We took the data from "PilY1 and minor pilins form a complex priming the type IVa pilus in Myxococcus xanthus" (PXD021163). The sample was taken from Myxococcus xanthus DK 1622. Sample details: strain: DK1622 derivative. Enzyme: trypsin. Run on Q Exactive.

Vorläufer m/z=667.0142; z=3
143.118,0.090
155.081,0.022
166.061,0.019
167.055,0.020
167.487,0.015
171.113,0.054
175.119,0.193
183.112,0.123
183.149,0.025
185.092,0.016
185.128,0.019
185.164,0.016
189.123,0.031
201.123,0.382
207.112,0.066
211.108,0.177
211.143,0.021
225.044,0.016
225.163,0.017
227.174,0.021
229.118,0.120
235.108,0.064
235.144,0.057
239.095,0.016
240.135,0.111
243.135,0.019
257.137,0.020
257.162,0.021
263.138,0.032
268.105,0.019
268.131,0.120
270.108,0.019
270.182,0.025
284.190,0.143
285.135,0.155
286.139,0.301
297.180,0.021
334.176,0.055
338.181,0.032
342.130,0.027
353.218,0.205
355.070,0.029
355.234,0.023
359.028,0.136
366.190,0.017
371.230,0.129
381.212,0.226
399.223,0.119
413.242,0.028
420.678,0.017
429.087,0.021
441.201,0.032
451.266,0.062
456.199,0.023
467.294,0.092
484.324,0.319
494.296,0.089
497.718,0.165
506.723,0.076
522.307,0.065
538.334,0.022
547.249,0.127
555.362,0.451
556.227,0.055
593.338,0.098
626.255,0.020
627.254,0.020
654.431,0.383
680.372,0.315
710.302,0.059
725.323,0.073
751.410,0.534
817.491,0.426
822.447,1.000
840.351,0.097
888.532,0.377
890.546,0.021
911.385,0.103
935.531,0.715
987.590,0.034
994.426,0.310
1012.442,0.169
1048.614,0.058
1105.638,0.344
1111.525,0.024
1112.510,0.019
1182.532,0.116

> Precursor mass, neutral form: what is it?
Taking the proton mass 1.00728 off the m/z and then multiplying by 3 gives 1998.021 Da.

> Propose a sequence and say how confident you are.
FHPEDVDATVAYVAPLVR (99%)

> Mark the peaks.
{"175.119": "y1", "257.137": "a2", "257.162": "y2-NH3", "285.135": "b2", "286.139": "internal VDA", "334.176": "internal VAY", "342.130": "internal PED", "420.678": "b7 2+", "441.201": "internal PEDV", "456.199": "b8 2+", "467.294": "y4-NH3", "484.324": "y4", "494.296": "y9 2+", "497.718": "b9-H2O 2+", "506.723": "b9 2+", "538.334": "y5-NH3", "547.249": "b10-H2O 2+", "555.362": "y5", "556.227": "internal PEDVD", "626.255": "b5", "654.431": "y6", "725.323": "b6", "817.491": "y7", "840.351": "b7", "888.532": "y8", "911.385": "b8", "987.590": "y9", "994.426": "b9-H2O", "1012.442": "b9", "1182.532": "b11"}

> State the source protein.
Peptidase, S37 family (MXAN_2253, Q1DA49), residues 369 to 386.